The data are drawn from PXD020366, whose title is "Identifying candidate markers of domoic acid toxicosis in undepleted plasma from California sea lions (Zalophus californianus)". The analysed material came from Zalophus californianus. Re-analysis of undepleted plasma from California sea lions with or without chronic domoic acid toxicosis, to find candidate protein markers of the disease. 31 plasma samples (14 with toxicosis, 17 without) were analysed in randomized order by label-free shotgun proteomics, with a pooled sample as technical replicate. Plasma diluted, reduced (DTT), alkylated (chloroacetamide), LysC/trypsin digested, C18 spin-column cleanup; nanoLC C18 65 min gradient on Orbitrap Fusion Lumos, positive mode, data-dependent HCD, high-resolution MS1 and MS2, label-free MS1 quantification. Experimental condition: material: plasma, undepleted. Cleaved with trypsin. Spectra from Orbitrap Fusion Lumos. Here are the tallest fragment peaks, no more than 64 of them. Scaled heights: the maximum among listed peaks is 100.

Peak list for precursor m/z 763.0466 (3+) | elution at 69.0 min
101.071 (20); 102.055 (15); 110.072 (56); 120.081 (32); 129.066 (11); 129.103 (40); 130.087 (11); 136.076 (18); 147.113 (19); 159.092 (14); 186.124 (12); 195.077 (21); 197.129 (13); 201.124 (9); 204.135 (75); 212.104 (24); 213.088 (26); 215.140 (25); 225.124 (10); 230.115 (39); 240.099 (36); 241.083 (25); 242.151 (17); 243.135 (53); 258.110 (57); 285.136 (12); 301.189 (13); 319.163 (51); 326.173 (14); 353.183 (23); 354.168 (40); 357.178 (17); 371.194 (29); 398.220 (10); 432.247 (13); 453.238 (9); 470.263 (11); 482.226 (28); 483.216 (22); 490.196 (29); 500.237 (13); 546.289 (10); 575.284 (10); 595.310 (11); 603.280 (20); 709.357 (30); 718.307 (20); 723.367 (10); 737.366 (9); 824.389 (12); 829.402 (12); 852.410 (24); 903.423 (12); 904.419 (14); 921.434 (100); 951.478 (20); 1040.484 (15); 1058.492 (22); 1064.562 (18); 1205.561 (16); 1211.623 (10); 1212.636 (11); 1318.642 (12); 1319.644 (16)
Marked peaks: a1 at 101.071 | immonium E at 102.055 | immonium H at 110.072 | immonium F at 120.081 | y1-H2O at 129.103 | y1-NH3 at 130.087 | immonium Y at 136.076 | y1 at 147.113 | y2-H2O at 186.124 | y2 at 204.135 | int. PD at 213.088 | int. EL-CO at 215.140 | int. EL-H2O at 225.124 | a2 at 230.115 | b2-H2O at 240.099 | b2-NH3 at 241.083 | int. IQ at 242.151 | int. EL at 243.135 | b2 at 258.110 | int. FH at 285.136 | y3 at 319.163 | b3-H2O at 353.183 | b3-NH3 at 354.168 | int. QEV at 357.178 | b3 at 371.194 | int. LFH at 398.220 | y4 at 432.247 | int. IQEV at 470.263 | b4-H2O at 482.226 | int. PDYN at 490.196 | b4 at 500.237 | y5 at 546.289 | b5-H2O at 595.310 | y10++ at 603.280 | y6 at 709.357 | int. PDYNIN[Deamidated] at 718.307 | b6-H2O at 723.367 | y7 at 824.389 | y14-NH3++ at 829.402 | b7-H2O at 852.410 | y8-H2O at 903.423 | y8 at 921.434 | b8-H2O at 951.478 | y9-H2O at 1040.484 | y9 at 1058.492 | b9-H2O at 1064.562 | y10 at 1205.561 | y11 at 1318.642 | y11 isotope at 1319.644
Best candidate: QELEIQEVLFHPDYNIN[Deamidated]GK, probability 0.99
Modifications: deamidation on N17 | Share of listed intensity explained: 86% | Backbone bonds with an ion: 14 of 18 | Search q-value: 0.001 | From protein: Complement factor B (CFB, A0A6J2DV32) | Residues: 546-564 | Protein's organism: Zalophus californianus | Measured neutral mass: 2286.118 Da